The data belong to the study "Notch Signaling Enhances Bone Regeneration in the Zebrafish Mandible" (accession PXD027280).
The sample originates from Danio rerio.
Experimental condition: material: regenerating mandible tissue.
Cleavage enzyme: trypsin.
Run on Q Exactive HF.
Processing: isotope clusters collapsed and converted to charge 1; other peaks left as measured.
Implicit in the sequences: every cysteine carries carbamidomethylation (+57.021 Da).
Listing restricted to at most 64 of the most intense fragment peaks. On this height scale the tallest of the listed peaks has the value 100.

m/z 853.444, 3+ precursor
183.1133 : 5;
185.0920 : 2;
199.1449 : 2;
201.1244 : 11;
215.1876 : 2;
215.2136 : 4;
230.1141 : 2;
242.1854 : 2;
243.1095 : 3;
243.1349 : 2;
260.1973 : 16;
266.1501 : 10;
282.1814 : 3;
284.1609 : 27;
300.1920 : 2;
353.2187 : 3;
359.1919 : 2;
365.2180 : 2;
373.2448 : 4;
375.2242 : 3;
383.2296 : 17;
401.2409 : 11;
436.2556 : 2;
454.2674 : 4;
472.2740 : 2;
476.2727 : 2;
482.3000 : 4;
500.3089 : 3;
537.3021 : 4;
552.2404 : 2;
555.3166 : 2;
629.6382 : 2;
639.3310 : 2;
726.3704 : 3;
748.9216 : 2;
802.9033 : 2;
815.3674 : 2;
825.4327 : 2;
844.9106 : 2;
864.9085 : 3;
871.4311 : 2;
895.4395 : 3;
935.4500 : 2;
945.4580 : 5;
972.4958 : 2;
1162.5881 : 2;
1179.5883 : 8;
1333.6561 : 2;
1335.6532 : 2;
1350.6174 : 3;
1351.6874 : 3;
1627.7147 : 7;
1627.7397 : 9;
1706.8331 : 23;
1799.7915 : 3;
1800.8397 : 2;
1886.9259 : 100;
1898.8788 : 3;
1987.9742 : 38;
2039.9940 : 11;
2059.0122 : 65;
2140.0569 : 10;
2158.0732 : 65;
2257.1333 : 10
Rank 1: VTTVVATPGQGPDRPQEVSYTDIK
Certainty: 99%
PTMs: none
Explained intensity: 76%
Bonds covered: 15 of 23
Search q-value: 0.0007
Peaks accounted for: b2-H2O+ at 183.1133 | internal-VV at 199.1449 | b2+ at 201.1244 | y2-H2O+ at 242.1854 | internal-GQG at 243.1095 | y2+ at 260.1973 | internal-TVV-H2O at 282.1814 | b3-H2O+ at 284.1609 | internal-TVV at 300.1920 | a4+ at 373.2448 | y3+ at 375.2242 | b4-H2O+ at 383.2296 | b4+ at 401.2409 | y4+ at 476.2727 | b5-H2O+ at 482.3000 | b5+ at 500.3089 | internal-PGQGPD at 552.2404 | y5+ at 639.3310 | y6+ at 726.3704 | y14++ at 802.9033 | y7+ at 825.4327 | y16++ at 895.4395 | y17-NH3++ at 935.4500 | y10+ at 1179.5883 | y17+ at 1886.9259 | y18+ at 1987.9742 | y19+ at 2059.0122 | y20-H2O+ at 2140.0569 | y20+ at 2158.0732 | y21+ at 2257.1333